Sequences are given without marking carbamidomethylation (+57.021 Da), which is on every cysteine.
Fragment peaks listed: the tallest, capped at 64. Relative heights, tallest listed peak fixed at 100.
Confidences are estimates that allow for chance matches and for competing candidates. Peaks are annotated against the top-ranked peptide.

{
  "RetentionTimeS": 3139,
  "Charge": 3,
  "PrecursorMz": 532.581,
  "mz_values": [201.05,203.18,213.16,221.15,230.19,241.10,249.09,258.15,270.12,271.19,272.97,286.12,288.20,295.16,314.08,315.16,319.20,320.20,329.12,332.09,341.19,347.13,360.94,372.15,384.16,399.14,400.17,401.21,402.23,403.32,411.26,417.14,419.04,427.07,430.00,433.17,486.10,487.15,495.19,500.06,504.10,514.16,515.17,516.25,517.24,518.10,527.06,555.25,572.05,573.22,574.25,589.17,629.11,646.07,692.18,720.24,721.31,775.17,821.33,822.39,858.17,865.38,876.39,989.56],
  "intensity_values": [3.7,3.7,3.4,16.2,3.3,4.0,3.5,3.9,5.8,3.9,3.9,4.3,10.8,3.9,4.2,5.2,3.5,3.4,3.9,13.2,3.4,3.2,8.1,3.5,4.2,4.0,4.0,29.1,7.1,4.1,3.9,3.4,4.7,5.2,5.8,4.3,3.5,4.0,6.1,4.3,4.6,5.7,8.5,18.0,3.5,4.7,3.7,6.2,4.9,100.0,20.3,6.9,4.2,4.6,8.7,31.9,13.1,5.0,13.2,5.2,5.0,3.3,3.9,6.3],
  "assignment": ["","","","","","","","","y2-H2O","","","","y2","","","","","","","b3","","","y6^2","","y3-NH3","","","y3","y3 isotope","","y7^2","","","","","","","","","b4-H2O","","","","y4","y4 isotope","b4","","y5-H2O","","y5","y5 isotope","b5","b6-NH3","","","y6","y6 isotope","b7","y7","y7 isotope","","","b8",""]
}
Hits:
* NGCWAGETFGDLLR (99%)
Share of listed intensity explained: 63%
Backbone bonds with an ion: 9 of 13
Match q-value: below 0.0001
Protein match: 2,3-dihydroxybenzoate-AMP ligase (dhbE, P40871)
Species: Bacillus subtilis
Precursor neutral mass: 1594.721 Da

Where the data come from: The material is from Bacillus subtilis subsp. subtilis NCIB 3610 = ATCC 6051 = DSM 10. Recorded for this sample: strain: NCIB 3610; material: pellicle biofilm cells; time: 32 h. Protein cleavage by trypsin. Fragmented using HCD. Fragment m/z values are accurate only to about 0.5.